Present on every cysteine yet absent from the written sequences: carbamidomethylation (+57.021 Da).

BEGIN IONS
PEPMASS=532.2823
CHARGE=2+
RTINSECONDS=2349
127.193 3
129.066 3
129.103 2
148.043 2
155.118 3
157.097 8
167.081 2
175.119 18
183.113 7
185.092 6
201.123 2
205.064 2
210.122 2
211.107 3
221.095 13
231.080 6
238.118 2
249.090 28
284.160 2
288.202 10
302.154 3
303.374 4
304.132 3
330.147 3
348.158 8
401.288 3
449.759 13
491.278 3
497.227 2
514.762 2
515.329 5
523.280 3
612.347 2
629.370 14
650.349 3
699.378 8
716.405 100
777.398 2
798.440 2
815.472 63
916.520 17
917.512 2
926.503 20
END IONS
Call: M(+15.99)TVSNNILR
Match probability: 99%
Mods: oxidation on M1
Elemental formula: C43H78N14O15S
Calculated monoisotopic mass: 1062.5492 Da
Precursor mass error: +0.8 ppm
Backbone bonds with an ion: 8 of 8
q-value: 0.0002
Measured neutral mass: 1062.550 Da
Residues the ladder does not order: none
Annotated peaks:
* 175.119 = y1 +R
* 288.202 = y2 +L
* 401.288 = y3 +I
* 515.329 = y4 +N
* 629.370 = y5 +N
* 716.405 = y6 +S
* 815.472 = y7 +V
* 916.520 = y8 +T
* 249.090 = b2 +M(+15.99)T
* 348.158 = b3 +V
* 612.347 = y5-17
* 699.378 = y6-17
* 798.440 = y7-17
* 449.759 = y8-18^2
* 185.092 = b2-64
* 231.080 = b2-18
* 284.160 = b3-64
* 330.147 = b3-18
* 221.095 = a2
* 523.280 = parent-18^2
* 183.113 = int. TV-18
* 201.123 = int. TV

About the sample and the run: Digest: trypsin. Ions fragmented via HCD.